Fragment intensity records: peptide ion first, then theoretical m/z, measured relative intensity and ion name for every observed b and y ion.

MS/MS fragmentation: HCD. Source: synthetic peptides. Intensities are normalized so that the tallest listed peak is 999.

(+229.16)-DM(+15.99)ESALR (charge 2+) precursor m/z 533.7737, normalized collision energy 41
175.119  999 y1
288.203  50 y2
345.197  310 b1
359.240  110 y3
446.272  360 y4
492.233  40 b2
575.315  200 y5
621.275  50 b3
708.307  100 b4
722.350  20 y6
779.344  130 b5
892.428  20 b6

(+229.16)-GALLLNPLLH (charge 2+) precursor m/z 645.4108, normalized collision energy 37
156.077  829 y1
269.161  210 y2
358.229  120 b2
471.313  250 b3
479.298  60 y4
584.397  490 b4
697.481  410 b5
811.524  999 b6
908.577  70 b7
1021.661  130 b8
1134.745  30 b9

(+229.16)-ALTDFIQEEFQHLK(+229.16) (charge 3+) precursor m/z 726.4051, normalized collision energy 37
301.207  110 b1
313.713  320 y3²⁺
376.276  759 y1
377.742  10 y4²⁺
414.291  110 b2
451.276  70 y5²⁺
489.360  829 y2
515.339  80 b3
515.798  30 y6²⁺
580.319  30 y7²⁺
626.419  629 y3
630.366  829 b4
754.477  160 y4
774.425  10 y10²⁺
777.434  999 b5
844.928  30 b12²⁺
890.518  579 b6
901.546  150 y5
1018.577  190 b7
1030.588  70 y6
1147.620  120 b8
1159.631  80 y7
1276.662  150 b9
1287.689  40 y8
1400.774  10 y9
1423.731  50 b10
1551.789  40 b11

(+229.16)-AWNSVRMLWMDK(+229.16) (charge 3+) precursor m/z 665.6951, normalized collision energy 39
301.207  285 b1
376.276  999 y1
472.269  285 b6²⁺
491.303  285 y2
622.343  428 y3
688.362  143 b4
808.422  285 y4
810.405  428 b11²⁺
847.939  143 y11²⁺

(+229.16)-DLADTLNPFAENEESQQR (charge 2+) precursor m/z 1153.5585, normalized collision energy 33
175.119  130 y1
303.178  50 y2
345.197  430 b1
431.236  40 y3
458.281  260 b2
518.268  240 y4
529.318  270 b3
644.345  999 b4
647.311  140 y5
745.393  330 b5
776.353  50 y6
858.477  320 b6
890.396  190 y7
972.520  689 b7
1019.439  100 y8
1069.573  30 b8
1090.476  130 y9
1216.641  70 b9
1237.544  40 y10
1287.678  50 b10
1334.597  430 y11
1416.721  40 b11
1448.640  140 y12
1530.764  10 b12
1561.724  40 y13
1662.772  100 y14
1777.799  20 y15
1848.836  10 y16

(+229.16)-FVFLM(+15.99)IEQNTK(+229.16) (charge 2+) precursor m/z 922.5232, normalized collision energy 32
376.276  768 y1
377.239  845 b1
476.307  999 b2
477.323  461 y2
591.366  307 y3
623.375  692 b3
719.425  384 y4
736.460  538 b4
848.468  461 y5
883.495  230 b5
961.552  230 y6
996.579  77 b6
1108.587  154 y7
1125.622  77 b7
1368.740  77 y9

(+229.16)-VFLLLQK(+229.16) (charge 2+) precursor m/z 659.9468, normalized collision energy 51
329.239  999 b1
376.276  240 y1
476.307  999 b2
504.334  150 y2
589.391  500 b3
617.418  90 y3
702.475  110 b4
730.502  30 y4
815.559  10 b5

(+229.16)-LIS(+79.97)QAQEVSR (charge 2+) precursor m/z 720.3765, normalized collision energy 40
175.119  699 y1
262.151  190 y2
343.254  999 b1
361.219  460 y3
456.338  380 b2
490.262  130 y4
618.321  140 y5
689.358  100 y6
817.416  170 y7